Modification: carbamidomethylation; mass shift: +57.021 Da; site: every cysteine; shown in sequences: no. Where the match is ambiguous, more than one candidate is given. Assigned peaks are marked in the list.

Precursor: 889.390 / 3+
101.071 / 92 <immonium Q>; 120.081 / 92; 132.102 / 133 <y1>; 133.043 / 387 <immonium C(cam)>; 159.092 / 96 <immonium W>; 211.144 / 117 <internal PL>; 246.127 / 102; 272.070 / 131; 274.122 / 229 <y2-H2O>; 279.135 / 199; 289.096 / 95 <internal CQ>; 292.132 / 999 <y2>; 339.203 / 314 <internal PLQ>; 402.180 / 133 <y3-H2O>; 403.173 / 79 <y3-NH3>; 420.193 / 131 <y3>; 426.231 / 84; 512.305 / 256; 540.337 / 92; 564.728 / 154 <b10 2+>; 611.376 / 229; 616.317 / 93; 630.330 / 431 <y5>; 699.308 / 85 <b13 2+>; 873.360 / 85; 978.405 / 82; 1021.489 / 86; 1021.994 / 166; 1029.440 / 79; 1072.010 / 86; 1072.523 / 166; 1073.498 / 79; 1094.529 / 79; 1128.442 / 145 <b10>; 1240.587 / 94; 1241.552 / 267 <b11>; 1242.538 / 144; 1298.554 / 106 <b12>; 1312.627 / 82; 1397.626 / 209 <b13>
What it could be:
  GWDAHTTCQALGVCGTM[Oxidation]SSPLQCI (prob. 0.90)
Formula: C109H172N32O38S4
Backbone bonds with an ion: 8 of 23
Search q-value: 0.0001
Precursor neutral mass: 2665.148 Da
Residues whose order the peaks leave open: G1-A10, C14-S19, P20-L21

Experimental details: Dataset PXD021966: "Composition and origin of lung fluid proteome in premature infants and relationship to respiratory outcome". Sample species: Homo sapiens. Sample conditions: material: tracheal aspirate; clinical group: intubated premature infant with lung injury. Proteolysis was carried out with trypsin. Instrument: Q Exactive, HCD.